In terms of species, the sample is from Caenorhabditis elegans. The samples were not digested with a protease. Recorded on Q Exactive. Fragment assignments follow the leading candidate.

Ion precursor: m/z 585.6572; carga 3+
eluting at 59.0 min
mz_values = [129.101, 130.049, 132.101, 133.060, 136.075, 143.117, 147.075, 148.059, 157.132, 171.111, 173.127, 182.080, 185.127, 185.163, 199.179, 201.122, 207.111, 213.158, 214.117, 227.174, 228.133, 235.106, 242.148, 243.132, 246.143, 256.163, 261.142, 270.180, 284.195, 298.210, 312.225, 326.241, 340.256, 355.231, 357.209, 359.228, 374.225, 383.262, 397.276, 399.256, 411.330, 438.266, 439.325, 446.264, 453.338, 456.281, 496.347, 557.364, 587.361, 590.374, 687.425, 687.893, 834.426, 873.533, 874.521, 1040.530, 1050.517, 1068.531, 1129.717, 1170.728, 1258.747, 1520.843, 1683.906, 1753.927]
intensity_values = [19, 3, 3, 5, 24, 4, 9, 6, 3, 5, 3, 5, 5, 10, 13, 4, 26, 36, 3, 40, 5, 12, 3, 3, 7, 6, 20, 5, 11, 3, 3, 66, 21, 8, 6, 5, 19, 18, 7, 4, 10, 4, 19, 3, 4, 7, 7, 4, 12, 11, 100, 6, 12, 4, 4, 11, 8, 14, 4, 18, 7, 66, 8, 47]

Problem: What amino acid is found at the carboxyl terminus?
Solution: Phenylalanine (F).

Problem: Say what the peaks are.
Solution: y5 590.37 | y6 +P 687.43 | y8 +SV 873.53 | y10 +KK 1129.72 | y11 +E 1258.75 | y13 +FD 1520.84 | y14 +Y 1683.91 | b2 +AY 235.11 | b9 1068.53 | b9-18 1050.52 | a2 207.11 | a9 1040.53 | int(GVL) 270.18 | Imm-Y 136.08

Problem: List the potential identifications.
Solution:
1) AYFDEKKSVPGVLRF-[Amidated] - 99%

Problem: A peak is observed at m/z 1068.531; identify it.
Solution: m/z 1068.531 corresponds to b9, i.e. the first 9 residues (AYFDEKKSV), charge 1+.

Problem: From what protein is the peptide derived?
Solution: FMRFamide-like neuropeptide 18 (flp-18, Q9N4V0), residues 97 to 111.